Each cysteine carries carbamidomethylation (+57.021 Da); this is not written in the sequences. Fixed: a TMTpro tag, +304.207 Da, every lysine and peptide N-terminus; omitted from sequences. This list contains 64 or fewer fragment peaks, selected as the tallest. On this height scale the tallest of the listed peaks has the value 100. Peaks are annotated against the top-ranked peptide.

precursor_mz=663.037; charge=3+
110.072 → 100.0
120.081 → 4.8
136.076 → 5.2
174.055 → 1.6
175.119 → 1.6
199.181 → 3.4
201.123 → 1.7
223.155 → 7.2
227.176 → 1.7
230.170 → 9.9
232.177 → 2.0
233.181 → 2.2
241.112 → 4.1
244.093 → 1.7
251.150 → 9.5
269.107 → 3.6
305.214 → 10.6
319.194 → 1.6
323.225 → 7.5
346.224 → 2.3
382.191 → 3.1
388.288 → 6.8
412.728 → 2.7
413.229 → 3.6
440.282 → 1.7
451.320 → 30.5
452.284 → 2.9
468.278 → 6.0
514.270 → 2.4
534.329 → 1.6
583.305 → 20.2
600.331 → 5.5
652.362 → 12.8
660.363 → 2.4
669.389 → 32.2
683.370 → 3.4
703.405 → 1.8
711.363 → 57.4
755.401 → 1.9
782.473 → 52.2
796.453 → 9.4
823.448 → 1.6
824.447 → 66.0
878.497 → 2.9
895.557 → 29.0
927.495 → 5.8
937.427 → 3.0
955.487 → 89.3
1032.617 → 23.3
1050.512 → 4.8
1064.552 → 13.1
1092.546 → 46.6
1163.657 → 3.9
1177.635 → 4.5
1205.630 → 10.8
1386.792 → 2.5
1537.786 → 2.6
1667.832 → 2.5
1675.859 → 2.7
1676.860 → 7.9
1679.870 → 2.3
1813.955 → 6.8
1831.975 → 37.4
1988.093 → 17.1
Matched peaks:
imm H: 110.072
imm Y: 136.076
LL-CO internal: 199.181
HL-CO internal: 223.155
LL internal: 227.176
MH-CO internal: 241.112
DQ internal: 244.093
HL internal: 251.150
MH internal: 269.107
tag ion: 305.214
LMH internal: 382.191
a_1: 440.282
y_1: 451.320
b_1: 468.278
b_2: 583.305
y_2-NH3: 652.362
y_2: 669.389
a_3: 683.370
b_3: 711.363
y_3: 782.473
a_4: 796.453
b_4: 824.447
y_4: 895.557
a_5: 927.495
b_5: 955.487
y_5: 1032.617
a_6: 1064.552
b_6: 1092.546
y_6: 1163.657
a_7: 1177.635
b_7: 1205.630
Suggested sequence: YDQLMHLLW(diox)K, probability 90%
Calculated monoisotopic mass: 1986.0894 Da; Explained intensity: 81%; Cleavages seen: 9 of 9; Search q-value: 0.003; Species: Python bivittatus; Residues whose order the peaks leave open: none

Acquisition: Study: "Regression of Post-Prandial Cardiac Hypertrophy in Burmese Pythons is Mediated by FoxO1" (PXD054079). Derived from Python bivittatus. Experimental condition: material: heart ventricle tissue; mixed: pooled feeding timepoints (TMT multiplex). Proteolytic enzyme: trypsin. Note that the instrument was Q Exactive HF-X. Processing: isotope clusters collapsed and converted to charge 1; other peaks left as measured.